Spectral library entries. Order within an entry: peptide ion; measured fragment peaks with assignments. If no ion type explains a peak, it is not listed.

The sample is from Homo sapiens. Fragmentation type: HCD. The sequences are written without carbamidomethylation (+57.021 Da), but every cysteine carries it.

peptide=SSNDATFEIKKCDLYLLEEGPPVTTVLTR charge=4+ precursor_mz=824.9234
102.055  147 imm. E
120.081  113 imm. F
127.087  127 GP-28 internal
136.075  154 imm. Y
147.076  95 a2
155.081  98 GP internal
169.133  75 PV-28 internal
173.091  83 AT internal
173.127  39 VT-28 internal
175.070  87 b2
175.118  134 y1
197.128  72 PV internal
199.180  38 LL-28 internal
201.123  36 VT internal
215.138  82 LT internal
227.174  39 LL internal
243.133  80 EI internal
249.123  37 TF internal
276.166  38 y2
316.113  73 EEG internal
389.250  126 y3
404.140  90 b4
443.771  132 y8(2+)
475.175  60 b5
488.322  141 y4
492.297  942 y9(2+)
558.213  66 b6-18
589.365  262 y5
690.413  563 y6
789.482  182 y7
852.330  36 b8
886.534  999 y8
886.910  37 b15(2+)
943.441  83 b16(2+)
983.590  260 y9
999.984  72 b17(2+)
1040.620  137 y10
1064.510  83 b18(2+)
1148.537  37 b20-18(2+)
1157.544  227 b20(2+)
Estimated probability: 99%

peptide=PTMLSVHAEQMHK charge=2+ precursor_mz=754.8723
110.072  419 imm. H
129.103  151 y1-18
130.086  96 y1-17
147.113  153 y1
171.113  216 a2
181.097  342 b2-18
187.109  73 SV internal
199.108  389 b2
233.095  81 TM internal
266.162  186 y2-18
269.107  72 MH internal
284.172  355 y2
312.138  505 b3-18
330.149  593 b3
440.709  45 y7(2+)
443.236  226 b4
512.250  155 b5-18
530.269  135 b5
533.760  101 y9(2+)
543.274  135 y4
547.769  82 b10(2+)
590.302  168 y10(2+)
611.328  202 b6-18
655.820  345 y11(2+)
672.314  190 y5
681.820  199 b12(2+)
697.336  85 y12-18(2+)
706.342  265 y12(2+)
743.352  508 y6
745.869  322 prec-18(2+)
748.375  78 b7-18
766.389  193 b7
837.430  94 b8
862.401  108 y7-18
880.411  999 y7
966.479  135 b9
979.479  324 y8
1048.500  139 y9-18
1066.512  893 y9
1094.534  203 b10
1179.595  377 y10
1225.570  345 b11
1310.625  173 y11
Estimated probability: 99%

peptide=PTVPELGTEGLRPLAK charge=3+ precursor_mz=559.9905
129.103  114 y1-18
130.087  83 y1-17
147.113  104 y1
171.113  250 a2
181.098  999 b2-18
197.129  48 VP internal
199.108  565 b2
201.124  40 y2-17
218.150  45 y2
227.103  265 PE internal
280.166  694 b3-18
298.176  182 b3
314.208  201 y3-17
340.187  121 PEL internal
428.290  157 y4
521.308  38 y10(2+)
577.851  71 y11(2+)
584.394  51 y5
681.899  56 y13-18(2+)
690.897  766 y13(2+)
740.431  159 y14(2+)
754.497  141 y7
790.961  24 y15(2+)
883.536  25 y8
984.591  43 y9
1041.614  124 y10
1154.678  80 y11
Estimated probability: 99%